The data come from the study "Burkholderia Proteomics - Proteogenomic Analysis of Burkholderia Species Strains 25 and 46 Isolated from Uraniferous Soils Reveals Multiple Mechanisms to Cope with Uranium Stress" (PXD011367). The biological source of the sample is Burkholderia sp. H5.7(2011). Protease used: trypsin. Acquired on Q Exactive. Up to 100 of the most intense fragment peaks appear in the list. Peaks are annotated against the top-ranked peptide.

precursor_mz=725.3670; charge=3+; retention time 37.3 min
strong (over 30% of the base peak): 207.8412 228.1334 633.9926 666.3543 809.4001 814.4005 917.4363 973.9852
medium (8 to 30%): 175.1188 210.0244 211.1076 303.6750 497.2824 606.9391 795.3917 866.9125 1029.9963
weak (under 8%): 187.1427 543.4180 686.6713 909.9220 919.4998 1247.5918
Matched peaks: {"y1 +R": 175.1188, "y7": 814.4005, "y11^2+": 666.3543, "y14^2+ +NGD": 809.4001, "y15^2+ +D": 866.9125, "y16^2+ +T": 917.4363, "y17^2+ +I": 973.9852, "b2 +VQ": 228.1334, "b11": 1247.5918, "b2-17": 211.1076}
Top hit: VQITDNGDTRFIPGEQVER, fairly high, 90%
Modified residues: none; Molecular formula: C92H148N28O33; Theoretical neutral mass: 2173.0764 Da; Error: +1.3 ppm; Intensity explained: 66%; Backbone bonds with an ion: 8 of 18; Measured neutral mass: 2173.079 Da; Residues the ladder does not order: V1-Q2, N6-D8, T9-F11, P13-E18